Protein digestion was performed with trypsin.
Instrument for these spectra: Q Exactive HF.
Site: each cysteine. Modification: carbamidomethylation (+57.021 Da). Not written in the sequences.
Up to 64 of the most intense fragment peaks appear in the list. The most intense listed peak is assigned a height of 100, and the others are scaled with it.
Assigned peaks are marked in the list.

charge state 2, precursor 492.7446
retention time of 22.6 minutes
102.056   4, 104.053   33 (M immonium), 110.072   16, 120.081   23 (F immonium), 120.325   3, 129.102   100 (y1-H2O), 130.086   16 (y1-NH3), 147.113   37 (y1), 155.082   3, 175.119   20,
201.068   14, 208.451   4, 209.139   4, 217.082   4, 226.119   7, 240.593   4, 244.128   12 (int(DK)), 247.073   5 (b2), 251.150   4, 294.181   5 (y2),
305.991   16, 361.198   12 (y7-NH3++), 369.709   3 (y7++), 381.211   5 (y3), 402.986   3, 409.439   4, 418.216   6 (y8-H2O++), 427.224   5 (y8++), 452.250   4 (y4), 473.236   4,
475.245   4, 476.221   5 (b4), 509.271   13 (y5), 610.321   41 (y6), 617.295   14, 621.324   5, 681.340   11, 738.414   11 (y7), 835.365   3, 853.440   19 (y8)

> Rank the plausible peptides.
MDKTGASFK
Assignment confidence: very strong